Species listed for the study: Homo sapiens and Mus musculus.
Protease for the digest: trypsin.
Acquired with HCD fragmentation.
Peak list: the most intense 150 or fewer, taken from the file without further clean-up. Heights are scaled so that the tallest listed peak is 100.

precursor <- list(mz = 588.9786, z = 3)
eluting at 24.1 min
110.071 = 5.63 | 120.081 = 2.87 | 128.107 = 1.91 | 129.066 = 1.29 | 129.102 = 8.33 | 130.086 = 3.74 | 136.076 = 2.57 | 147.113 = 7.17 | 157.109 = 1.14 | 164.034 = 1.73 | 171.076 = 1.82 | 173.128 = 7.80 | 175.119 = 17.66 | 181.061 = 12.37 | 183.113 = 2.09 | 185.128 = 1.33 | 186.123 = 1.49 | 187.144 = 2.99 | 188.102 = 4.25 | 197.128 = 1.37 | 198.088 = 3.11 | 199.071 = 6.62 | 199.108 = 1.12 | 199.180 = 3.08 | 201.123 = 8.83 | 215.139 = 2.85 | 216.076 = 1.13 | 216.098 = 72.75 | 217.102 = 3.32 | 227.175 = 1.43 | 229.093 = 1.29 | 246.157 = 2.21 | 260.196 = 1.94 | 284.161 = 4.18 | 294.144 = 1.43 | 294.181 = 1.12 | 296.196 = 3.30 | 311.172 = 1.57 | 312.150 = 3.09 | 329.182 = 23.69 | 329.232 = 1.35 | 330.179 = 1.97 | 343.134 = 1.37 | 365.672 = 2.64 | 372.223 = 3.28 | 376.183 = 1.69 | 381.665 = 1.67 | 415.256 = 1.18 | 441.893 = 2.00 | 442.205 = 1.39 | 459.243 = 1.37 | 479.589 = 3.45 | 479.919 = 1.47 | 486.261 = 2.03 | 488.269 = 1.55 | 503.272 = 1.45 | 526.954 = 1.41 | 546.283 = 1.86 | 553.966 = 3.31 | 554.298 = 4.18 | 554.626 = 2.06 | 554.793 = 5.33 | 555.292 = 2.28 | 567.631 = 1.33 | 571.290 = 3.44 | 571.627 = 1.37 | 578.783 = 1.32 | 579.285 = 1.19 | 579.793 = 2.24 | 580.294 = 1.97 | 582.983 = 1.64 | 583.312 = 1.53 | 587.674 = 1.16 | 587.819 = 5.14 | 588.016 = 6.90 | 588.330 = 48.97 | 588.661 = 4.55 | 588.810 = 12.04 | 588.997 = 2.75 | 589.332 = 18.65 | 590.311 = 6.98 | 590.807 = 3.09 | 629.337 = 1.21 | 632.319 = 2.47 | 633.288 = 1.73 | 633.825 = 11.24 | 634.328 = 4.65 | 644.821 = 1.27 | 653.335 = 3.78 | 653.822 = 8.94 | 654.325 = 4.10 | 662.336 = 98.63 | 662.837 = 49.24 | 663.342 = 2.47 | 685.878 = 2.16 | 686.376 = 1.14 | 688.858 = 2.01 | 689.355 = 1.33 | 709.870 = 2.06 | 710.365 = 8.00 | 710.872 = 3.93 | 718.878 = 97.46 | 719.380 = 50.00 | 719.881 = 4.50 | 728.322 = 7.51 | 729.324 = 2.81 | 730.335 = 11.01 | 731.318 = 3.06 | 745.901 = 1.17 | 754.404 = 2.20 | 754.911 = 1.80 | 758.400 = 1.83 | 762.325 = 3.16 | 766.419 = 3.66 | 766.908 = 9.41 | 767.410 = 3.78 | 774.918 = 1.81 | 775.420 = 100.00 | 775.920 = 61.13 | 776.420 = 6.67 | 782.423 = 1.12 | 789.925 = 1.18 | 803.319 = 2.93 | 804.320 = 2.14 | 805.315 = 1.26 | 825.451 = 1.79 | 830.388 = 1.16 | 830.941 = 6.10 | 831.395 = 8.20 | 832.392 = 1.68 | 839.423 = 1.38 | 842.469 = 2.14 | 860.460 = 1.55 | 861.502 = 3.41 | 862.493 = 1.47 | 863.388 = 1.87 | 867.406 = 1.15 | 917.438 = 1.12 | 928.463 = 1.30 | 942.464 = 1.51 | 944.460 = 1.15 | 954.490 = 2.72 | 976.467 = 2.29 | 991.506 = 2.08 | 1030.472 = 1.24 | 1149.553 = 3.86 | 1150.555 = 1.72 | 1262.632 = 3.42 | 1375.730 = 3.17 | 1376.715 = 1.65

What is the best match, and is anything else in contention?
SQLLGSAHEVQRFHR
Reliability: 99%
Next best: none in contention

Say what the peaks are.
110.071 (imm H) | 120.081 (imm F) | 157.109 (y_1-H2O) | 175.119 (y_1) | 188.102 (a_2) | 198.088 (b_2-H2O) | 199.071 (b_2-NH3) | 199.180 (internal LL-CO) | 216.098 (b_2) | 217.102 (b_2 M+1) | 227.175 (internal LL) | 311.172 (b_3-H2O) | 329.182 (b_3) | 459.243 (y_3) | 479.589 (y_12^3) | 479.919 (y_12^3 M+1) | 486.261 (y_7^2) | 546.283 (y_8-NH3^2) | 554.793 (y_8^2) | 555.292 (y_8^2 M+1) | 633.825 (y_10^2) | 634.328 (y_10^2 M+1) | 653.335 (y_11-H2O^2) | 653.822 (y_11-NH3^2) | 654.325 (y_11-NH3^2 M+1) | 662.336 (y_11^2) | 662.837 (y_11^2 M+1) | 663.342 (y_11^2 M+2) | 709.870 (y_12-H2O^2) | 710.365 (y_12-NH3^2) | 710.872 (y_12-NH3^2 M+1) | 718.878 (y_12^2) | 719.380 (y_12^2 M+1) | 719.881 (y_12^2 M+2) | 766.419 (y_13-H2O^2) | 766.908 (y_13-NH3^2) | 767.410 (y_13-NH3^2 M+1) | 775.420 (y_13^2) | 775.920 (y_13^2 M+1) | 776.420 (y_13^2 M+2) | 825.451 (y_6-NH3) | 830.941 (y_14-NH3^2) | 842.469 (y_6) | 954.490 (y_7-NH3)